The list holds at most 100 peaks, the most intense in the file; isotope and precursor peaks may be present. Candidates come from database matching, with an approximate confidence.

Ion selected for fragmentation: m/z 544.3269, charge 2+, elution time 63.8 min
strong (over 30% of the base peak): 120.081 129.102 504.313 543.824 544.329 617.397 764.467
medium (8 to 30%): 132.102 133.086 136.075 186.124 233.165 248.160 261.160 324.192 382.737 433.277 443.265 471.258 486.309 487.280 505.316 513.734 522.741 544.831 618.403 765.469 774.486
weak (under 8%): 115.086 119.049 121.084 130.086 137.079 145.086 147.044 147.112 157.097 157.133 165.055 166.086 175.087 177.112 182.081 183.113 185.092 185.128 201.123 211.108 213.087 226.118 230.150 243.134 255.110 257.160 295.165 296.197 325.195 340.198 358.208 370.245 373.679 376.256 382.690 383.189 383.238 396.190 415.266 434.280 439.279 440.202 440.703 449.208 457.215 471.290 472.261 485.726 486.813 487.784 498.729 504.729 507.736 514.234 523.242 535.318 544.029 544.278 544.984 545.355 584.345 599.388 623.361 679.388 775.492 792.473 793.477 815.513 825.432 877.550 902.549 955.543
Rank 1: (-17.03)-QVLFLAGKTK
Conf.: 99%
Other contenders: -
PTMs: cyclisation to pyroglutamate on the N-terminus | Molecular formula: C52H86N12O13 | Calculated monoisotopic mass: 1086.6437 Da | Explained intensity: 62% | Cleavages seen: 8 of 9 | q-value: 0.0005 | From protein: E3 ubiquitin-protein ligase UBR2 (UBR2, Q8IWV8) | Precursor neutral mass: 1086.639 Da
Fragment annotation: 147.112 is y1; 248.160 is y2; 376.256 is y3; 433.277 is y4; 504.313 is y5; 617.397 is y6; 764.467 is y7; 382.737 is y7 2+; 877.550 is y8; 439.279 is y8 2+; 211.108 is b2; 324.192 is b3; 471.258 is b4; 584.345 is b5; 129.102 is y1-H2O; 130.086 is y1-NH3; 230.150 is y2-H2O; 415.266 is y4-H2O; 599.388 is y6-H2O; 183.113 is a2; 296.197 is a3; 443.265 is a4; 535.318 is parent-H2O 2+; 544.329 is parent 2+; 157.133 is int(LA-CO); 185.128 is int(LA); 186.124 is int(GK); 233.165 is int(LF-CO); 257.160 is int(AGK); 261.160 is int(LF); 358.208 is int(AGKT); 370.245 is int(LAGK); 120.081 is F immonium; 121.084 is F immonium 13C; 325.195 is b3 13C; 383.238 is y7 2+ 13C; 434.280 is y4 13C; 472.261 is b4 13C; 505.316 is y5 13C; 544.831 is parent 2+ 13C; 618.403 is y6 13C; 765.469 is y7 13C
Probable co-eluting peptide: SPQPRLIYL, 2+, precursor 543.82. Ions: 132.102 is y1; 185.092 is b2; 295.165 is y2; 679.388 is b6; 774.486 is y6; 792.473 is b7; 902.549 is y7

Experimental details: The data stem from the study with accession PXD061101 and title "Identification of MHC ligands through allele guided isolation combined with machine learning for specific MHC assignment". Sample origin: Homo sapiens. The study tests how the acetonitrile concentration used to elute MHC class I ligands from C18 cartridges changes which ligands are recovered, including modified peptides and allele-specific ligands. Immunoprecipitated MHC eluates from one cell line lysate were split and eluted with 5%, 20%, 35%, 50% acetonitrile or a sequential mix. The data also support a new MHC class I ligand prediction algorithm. Recorded for this sample: strain: LP-1; material: cell line MHC class I immunopeptides; extract: 35% acetonitrile C18 elution. Data were acquired on peptides that had not been treated with a protease. Tandem mass spectra were obtained on Q Exactive by means of HCD fragmentation.